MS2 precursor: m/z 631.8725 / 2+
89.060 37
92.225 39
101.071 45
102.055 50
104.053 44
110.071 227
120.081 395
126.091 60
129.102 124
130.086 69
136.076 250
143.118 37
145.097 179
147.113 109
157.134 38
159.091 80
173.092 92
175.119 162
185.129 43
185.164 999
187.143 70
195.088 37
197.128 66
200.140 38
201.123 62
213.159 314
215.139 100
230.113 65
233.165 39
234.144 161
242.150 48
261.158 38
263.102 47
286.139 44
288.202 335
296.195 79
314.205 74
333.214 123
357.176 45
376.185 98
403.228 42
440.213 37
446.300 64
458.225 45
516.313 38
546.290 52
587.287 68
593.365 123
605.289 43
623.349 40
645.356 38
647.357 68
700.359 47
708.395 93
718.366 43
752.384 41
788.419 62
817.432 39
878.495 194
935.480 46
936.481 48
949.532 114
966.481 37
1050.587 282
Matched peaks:
| m/z | ion |
|---|---|
| 120.08 | immonium F |
| 129.10 | y1-H2O |
| 130.09 | y1-NH3 |
| 145.10 | internal TA-CO |
| 147.11 | y1 |
| 173.09 | internal TA |
| 185.16 | a2 |
| 187.14 | internal IT-CO |
| 197.13 | internal IT-H2O |
| 213.16 | b2 |
| 215.14 | internal IT |
| 230.11 | internal TAG |
| 233.17 | internal FL-CO |
| 234.14 | y2 |
| 242.15 | internal AGL |
| 261.16 | internal FL |
| 263.10 | internal DF |
| 286.14 | internal GLD |
| 296.20 | b3-H2O |
| 314.21 | b3 |
| 333.21 | y3 |
| 357.18 | internal AGLD |
| 376.19 | internal LDF |
| 446.30 | y4 |
| 593.37 | y5 |
| 623.35 | p-NH3++ |
| 708.40 | y6 |
| 817.43 | b8 |
| 878.50 | y8 |
| 949.53 | y9 |
| 1050.59 | y10 |
Top hit: VITAGLDFLVSK (prob. 0.99)
Elemental formula: C59H99N13O17
Monoisotopic mass: 1261.7282 Da
Precursor mass error: +1.8 ppm
Intensity explained: 65%
Backbone bonds with an ion: 9 of 11
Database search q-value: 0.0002
Measured neutral mass: 1261.730 Da
Order not shown by the fragments: V1-I2, G5-L6

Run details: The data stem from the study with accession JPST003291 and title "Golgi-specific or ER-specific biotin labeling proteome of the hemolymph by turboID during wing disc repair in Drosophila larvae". The sample derives from Drosophila melanogaster. The study asks which fat body-derived humoral proteins, secreted through the Golgi, support wing imaginal disc repair in Drosophila larvae. Golgi-targeted (Mgat2-V5-TurboID), ER-targeted (BirA*G3-ER) or cytosolic (V5-TurboID) biotin ligases were expressed in the fat body. Biotinylated hemolymph proteins were profiled at 0 h and 6 h after genetic wing disc ablation, or without ablation, in three biological replicates. Larval hemolymph was collected; biotinylated proteins were captured on NeutrAvidin beads, trypsin-digested and desalted on SDB tips. Peptides ran on EASY-nLC 1200 with a C18 nano column and Q Exactive in data-dependent mode, with label-free quantification. The sample: material: larval hemolymph; genotype: fat body Mgat2-V5-TurboID (Golgi-targeted); treatment: wing disc ablation. The digestion used trypsin. Fragmentation by HCD; spectra measured on Q Exactive.